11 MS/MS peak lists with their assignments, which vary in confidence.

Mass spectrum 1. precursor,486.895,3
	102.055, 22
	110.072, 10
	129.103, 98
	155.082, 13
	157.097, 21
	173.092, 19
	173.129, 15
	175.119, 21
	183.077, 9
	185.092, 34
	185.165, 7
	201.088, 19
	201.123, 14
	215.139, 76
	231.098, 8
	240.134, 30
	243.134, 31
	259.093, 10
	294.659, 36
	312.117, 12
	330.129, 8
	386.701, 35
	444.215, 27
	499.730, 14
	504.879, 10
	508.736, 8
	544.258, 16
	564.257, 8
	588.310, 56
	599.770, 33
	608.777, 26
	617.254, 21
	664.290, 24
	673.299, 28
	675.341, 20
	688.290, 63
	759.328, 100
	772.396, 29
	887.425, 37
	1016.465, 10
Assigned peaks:
  175.119 y1 +R
  617.254 y5
  688.290 y6 +A
  759.328 y7 +A
  887.425 y8 +K
  444.215 y8++
  1016.465 y9 +E
  508.736 y9++
  544.258 y10++ +A
  608.777 y11++ +E
  673.299 y12++ +E
  243.134 b2 +LE
  499.730 y9-H2O++
  599.770 y11-H2O++
  664.290 y12-H2O++
  215.139 a2
  173.092 int. EA-CO
  183.077 int. EA-H2O
  201.088 int. EA
  231.098 int. EE-CO
  259.093 int. EE
  312.117 int. EEA-H2O
  330.129 int. EEA
  102.055 E immonium
Matches:
1. LEEAEKAAD(-18.01)ESER, probability 0.50
2. LEEAEKAADE(-18.01)SER, probability 0.15
3. LEEAEKAADESE(-18.01)R, probability 0.15
4. LEEAEKAADES(-18.01)ER, probability 0.10
The site of the modification is ambiguous.

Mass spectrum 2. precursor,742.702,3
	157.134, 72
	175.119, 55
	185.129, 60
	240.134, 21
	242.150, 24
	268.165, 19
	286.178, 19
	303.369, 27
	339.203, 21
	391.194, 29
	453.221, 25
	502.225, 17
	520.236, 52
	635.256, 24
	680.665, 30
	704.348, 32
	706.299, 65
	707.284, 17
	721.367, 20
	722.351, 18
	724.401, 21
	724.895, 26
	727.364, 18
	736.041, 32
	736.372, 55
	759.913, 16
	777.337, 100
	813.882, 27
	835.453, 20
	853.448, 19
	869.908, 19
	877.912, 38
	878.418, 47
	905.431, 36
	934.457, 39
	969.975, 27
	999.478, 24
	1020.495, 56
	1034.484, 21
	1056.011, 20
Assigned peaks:
  175.119 y1 +R
  391.194 y3 +SE
  520.236 y4 +E
  635.256 y5 +D
  706.299 y6 +A
  777.337 y7 +A
  905.431 y8 +K
  453.221 y8++
  1034.484 y9 +E
  185.129 b2 +LA
  286.178 b3 +T
  502.225 y4-H2O
  268.165 b3-H2O
  339.203 b4-H2O
  157.134 a2
  242.150 int. LQ
Matches:
1. LATALQKLEEAEKAADESER, carrying an aluminium ion in place of three protons (+23.958 Da) at an undetermined site, probability 0.90

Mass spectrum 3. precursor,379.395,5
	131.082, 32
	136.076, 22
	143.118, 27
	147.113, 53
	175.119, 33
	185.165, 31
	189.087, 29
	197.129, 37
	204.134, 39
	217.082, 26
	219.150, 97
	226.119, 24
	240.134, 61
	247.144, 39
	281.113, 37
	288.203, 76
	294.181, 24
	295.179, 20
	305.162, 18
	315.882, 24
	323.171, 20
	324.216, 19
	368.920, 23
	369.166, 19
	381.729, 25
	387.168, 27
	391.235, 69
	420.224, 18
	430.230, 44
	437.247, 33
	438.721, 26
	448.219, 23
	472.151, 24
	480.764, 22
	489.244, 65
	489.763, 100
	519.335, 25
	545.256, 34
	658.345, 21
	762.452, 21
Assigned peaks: nothing assigned
Matches: unknown

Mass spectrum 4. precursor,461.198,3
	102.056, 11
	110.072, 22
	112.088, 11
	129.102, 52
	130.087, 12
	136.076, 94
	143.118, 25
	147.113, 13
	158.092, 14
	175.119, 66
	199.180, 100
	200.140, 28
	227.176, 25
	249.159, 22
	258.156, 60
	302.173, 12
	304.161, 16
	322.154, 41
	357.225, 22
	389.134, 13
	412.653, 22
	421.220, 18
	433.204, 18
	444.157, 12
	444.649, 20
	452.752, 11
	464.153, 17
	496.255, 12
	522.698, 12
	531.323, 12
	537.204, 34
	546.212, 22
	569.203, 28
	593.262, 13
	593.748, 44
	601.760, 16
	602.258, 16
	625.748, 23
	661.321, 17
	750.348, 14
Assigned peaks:
  175.119 y1 +R
  322.154 y2 +M(+15.99)
  421.220 y3 +V
  389.134 y6++ +C(+57.02)GD(+23.96)
  227.176 b2 +IL
  158.092 y1-NH3
  258.156 y2-CH4SO
  357.225 y3-CH4SO
  444.157 y7-H2O++
  444.649 y7-NH3++
  569.203 y9-H2O++
  625.748 y10-H2O++
  199.180 a2
  112.088 R-NH3 immonium
  136.076 Y immonium
Matches:
1. ILYSQC(+57.02)GDVM(+15.99)R with an aluminium ion in place of three protons (+23.958 Da) (unlocalised), probability 0.90

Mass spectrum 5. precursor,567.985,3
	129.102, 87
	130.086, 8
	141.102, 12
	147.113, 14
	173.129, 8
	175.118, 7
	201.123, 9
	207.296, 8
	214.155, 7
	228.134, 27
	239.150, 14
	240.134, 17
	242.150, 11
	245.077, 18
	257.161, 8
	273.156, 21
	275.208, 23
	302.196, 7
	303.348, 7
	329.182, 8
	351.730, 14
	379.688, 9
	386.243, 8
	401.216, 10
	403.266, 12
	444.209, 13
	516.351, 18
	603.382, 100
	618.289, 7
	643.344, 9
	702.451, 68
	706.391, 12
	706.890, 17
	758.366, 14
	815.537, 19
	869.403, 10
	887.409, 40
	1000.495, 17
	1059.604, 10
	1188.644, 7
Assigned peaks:
  147.113 y1 +K
  275.208 y2 +K
  403.266 y3 +Q
  516.351 y4 +L
  603.382 y5 +S
  302.196 y5++
  702.451 y6 +V
  351.730 y6++
  815.537 y7 +L
  1059.604 y9 +DE
  1188.644 y10 +E
  273.156 b2 +(+57.02)-SK
  401.216 b3 +Q
  643.344 b5 +LE
  758.366 b6 +D
  379.688 b6++
  887.409 b7 +E
  444.209 b7++
  1000.495 b8 +L
  129.102 y1-H2O
  130.086 y1-NH3
  386.243 y3-NH3
  706.391 y12-H2O++
  706.890 y12-NH3++
  869.403 b7-H2O
  173.129 int. SL-CO
  201.123 int. SL
  214.155 int. QL-CO
  242.150 int. QL
  245.077 int. ED
  257.161 int. KQ
  329.182 int. SLQ
Matches:
1. (+57.02)-SKQLEDELVSLQKK, probability 0.65
2. SK(+57.02)QLEDELVSLQKK, probability 0.10
The site of the modification is ambiguous.

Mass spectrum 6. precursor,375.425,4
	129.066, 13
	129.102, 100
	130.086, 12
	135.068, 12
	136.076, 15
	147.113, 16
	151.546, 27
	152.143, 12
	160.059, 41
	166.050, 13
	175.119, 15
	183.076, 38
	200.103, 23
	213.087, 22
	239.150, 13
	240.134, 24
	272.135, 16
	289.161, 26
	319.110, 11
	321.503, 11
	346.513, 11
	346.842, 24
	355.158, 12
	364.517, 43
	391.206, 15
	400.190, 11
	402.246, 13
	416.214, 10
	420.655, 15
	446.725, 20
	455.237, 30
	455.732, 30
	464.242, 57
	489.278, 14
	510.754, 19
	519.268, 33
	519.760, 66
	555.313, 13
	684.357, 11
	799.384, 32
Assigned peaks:
  175.119 y1 +R
  289.161 y2 +N
  402.246 y3 +L
  489.278 y4 +S
  416.214 b4
  420.655 b8++
  272.135 y2-NH3
Matches:
1. KATDAEADVASLNR and a calcium ion in place of two protons (+37.947 Da), position not fixed by the fragments, probability 0.40

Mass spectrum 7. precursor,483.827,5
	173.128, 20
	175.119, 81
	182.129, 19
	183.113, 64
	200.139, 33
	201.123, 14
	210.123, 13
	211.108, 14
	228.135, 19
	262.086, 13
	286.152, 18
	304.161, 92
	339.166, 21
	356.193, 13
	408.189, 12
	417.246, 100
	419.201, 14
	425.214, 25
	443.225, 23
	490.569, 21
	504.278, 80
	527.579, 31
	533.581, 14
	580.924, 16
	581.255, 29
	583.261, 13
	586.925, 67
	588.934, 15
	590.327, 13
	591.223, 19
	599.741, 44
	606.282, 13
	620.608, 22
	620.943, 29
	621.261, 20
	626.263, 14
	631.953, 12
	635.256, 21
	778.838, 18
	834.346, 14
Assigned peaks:
  175.119 y1 +R
  304.161 y2 +E
  417.246 y3 +L
  504.278 y4 +S
  490.569 y13+++
  533.581 y14+++ +E
  586.925 y15+++ +C(+57.02)
  620.608 y16+++ +T
  228.135 b2 +QV
  356.193 b3 +Q
  443.225 b4 +S
  286.152 y2-H2O
  210.123 b2-H2O
  211.108 b2-NH3
  339.166 b3-NH3
  425.214 b4-H2O
  200.139 a2
  173.128 int. SL-CO
  183.113 int. SL-H2O
  201.123 int. SL
  262.086 int. TC(+57.02)
  620.943 y16+++ 13C
Matches:
1. QVQSLTC(+57.02)EVDALKGTNESLER with a calcium ion in place of two protons (+37.947 Da) (unlocalised), probability 0.90
Protein: Vimentin (VIM, P08670)
Position in protein: 322-342
Species: Homo sapiens

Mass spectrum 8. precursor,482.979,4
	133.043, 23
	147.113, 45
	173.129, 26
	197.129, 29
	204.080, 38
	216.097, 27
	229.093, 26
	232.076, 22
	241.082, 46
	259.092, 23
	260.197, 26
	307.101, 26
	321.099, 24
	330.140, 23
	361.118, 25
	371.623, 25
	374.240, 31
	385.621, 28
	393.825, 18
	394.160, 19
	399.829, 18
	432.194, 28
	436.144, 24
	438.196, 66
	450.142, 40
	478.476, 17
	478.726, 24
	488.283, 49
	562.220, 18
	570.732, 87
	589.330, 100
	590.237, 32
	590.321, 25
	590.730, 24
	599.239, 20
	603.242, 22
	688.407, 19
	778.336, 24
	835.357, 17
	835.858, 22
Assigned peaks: nothing assigned
Matches: none found

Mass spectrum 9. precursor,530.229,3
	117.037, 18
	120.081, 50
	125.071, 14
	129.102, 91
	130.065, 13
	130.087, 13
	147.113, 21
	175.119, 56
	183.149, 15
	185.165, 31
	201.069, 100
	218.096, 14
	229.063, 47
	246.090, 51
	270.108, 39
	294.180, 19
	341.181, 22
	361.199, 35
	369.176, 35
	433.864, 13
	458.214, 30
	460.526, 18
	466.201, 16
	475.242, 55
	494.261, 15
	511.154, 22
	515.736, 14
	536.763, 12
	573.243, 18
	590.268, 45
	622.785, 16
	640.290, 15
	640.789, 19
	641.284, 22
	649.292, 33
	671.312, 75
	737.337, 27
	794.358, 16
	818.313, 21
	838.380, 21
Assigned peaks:
  175.119 y1 +R
  361.199 y2 +W
  475.242 y3 +N
  590.268 y4 +D
  737.337 y5 +F
  369.176 y5++
  838.380 y6 +T
  246.090 b2 +MN
  458.214 y3-NH3
  573.243 y4-NH3
  229.063 b2-NH3
  218.096 a2
  120.081 F immonium
Matches:
1. MNPGDVITFDNWR and an aluminium ion in place of three protons (+23.958 Da), position not fixed by the fragments, probability 0.90
Protein: Gamma-butyrobetaine dioxygenase (BBOX1, O75936)
Position in protein: 332-344
Species: Homo sapiens

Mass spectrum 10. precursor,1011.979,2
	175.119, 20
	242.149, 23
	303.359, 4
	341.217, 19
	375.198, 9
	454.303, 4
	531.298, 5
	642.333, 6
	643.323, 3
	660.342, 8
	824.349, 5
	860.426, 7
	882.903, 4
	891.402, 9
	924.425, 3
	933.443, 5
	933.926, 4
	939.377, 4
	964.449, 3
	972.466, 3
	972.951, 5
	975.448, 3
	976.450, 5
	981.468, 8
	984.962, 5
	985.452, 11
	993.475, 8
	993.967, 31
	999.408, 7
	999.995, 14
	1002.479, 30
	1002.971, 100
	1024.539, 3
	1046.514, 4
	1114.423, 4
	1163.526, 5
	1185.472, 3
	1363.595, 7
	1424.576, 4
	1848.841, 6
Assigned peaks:
  175.119 y1 +R
  375.198 y3 +AE
  531.298 y4 +R
  660.342 y5 +E
  860.426 y7 +AE
  999.408 y8 +D(+23.96)
  1114.423 y9 +D
  1185.472 y10 +A
  891.402 y15++
  242.149 b2 +IQ
  341.217 b3 +V
  454.303 b4 +L
  1024.539 b9
  1163.526 b10 +D(+23.96)
  1363.595 b12 +AE
  1848.841 b16
  642.333 y5-H2O
  643.323 y5-NH3
  1424.576 y12-NH3
  1002.971 precursor-H2O++
Matches:
1. IQVLQQQADDAEERAER with an aluminium ion in place of three protons (+23.958 Da) (unlocalised), probability 0.90

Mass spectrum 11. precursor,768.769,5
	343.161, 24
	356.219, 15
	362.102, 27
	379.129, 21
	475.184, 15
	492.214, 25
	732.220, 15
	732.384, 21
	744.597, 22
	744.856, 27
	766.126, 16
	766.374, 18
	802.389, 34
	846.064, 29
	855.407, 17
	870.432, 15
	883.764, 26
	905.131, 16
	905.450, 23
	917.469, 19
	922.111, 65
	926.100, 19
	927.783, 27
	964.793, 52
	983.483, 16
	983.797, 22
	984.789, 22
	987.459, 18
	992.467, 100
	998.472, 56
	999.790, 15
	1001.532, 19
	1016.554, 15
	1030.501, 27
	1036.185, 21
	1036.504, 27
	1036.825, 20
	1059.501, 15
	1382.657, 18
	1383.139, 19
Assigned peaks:
  379.129 y3 +NN(+0.98)M
  492.214 y4 +L
  802.389 b21+++
  846.064 b22+++ +M
  883.764 b23+++ +L
  1382.657 b24++ +D
  922.111 b24+++
  964.793 b25+++ +Q
  998.472 b26+++ +T
  362.102 y3-NH3
  475.184 y4-NH3
  1059.501 y9-NH3
  343.161 int. LNN(+0.98)
  356.219 int. LLE
Matches:
1. SIDDLEEKVAHAKEENLSMHQMLDQTLLELNN(+0.98)M, probability 0.50
2. SIDDLEEKVAHAKEENLSMHQMLDQTLLELN(+0.98)NM, probability 0.25
The site of the modification is ambiguous.

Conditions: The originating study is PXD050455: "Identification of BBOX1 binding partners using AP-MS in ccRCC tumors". The material is from Homo sapiens. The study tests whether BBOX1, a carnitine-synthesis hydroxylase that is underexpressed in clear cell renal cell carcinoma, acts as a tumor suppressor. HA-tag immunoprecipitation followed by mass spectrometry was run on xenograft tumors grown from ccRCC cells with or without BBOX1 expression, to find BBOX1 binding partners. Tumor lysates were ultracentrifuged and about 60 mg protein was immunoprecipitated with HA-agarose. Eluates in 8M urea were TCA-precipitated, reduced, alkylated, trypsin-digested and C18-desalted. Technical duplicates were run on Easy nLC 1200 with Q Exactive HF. Conditions of this sample: material: cell-derived xenograft tumor; extract: HA-agarose immunoprecipitate, tryptic digest. Digestion protease: trypsin. Instrument: Q Exactive HF; fragmentation: HCD.